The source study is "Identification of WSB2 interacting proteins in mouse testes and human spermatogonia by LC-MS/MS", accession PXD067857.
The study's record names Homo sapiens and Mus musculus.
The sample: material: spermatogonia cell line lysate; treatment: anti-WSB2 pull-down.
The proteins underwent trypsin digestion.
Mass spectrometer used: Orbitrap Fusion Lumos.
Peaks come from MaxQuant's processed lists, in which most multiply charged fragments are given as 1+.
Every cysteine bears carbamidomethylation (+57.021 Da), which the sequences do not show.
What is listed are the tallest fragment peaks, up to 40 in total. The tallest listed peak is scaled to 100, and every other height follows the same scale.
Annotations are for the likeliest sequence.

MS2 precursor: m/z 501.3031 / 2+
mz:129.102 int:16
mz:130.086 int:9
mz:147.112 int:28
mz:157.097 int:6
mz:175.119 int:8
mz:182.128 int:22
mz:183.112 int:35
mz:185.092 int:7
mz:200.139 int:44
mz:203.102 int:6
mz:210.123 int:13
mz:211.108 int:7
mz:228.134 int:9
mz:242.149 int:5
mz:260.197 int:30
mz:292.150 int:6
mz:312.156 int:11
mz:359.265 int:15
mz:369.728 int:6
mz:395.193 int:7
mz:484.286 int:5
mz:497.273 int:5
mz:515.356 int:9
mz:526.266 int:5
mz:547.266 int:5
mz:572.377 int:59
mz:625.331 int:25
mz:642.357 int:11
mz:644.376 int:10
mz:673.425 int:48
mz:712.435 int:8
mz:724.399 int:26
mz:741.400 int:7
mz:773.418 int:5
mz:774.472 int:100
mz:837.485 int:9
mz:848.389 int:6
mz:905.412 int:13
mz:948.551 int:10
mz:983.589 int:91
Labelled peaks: y1 147.112; y2 260.197; y3 359.265; y5 515.356; y6 572.377; y7 673.425; y8 774.472; b2 228.134; y1-H2O 129.102; y1-NH3 130.086; b2-H2O 210.123; b2-NH3 211.108; b3-NH3 312.156; b6-H2O 526.266; b7-H2O 625.331; b8-H2O 724.399; b9-H2O 837.485; a2 200.139; internal GV 157.097; internal TT-H2O 185.092; internal TT 203.102
Leading candidate: QVTTGGVVLK
Probability correct: 0.99
Elemental formula: C44H80N12O14
Monoisotopic mass: 1000.5917 Da
Error: -0.0 ppm
Backbone bonds with an ion: 7 of 9
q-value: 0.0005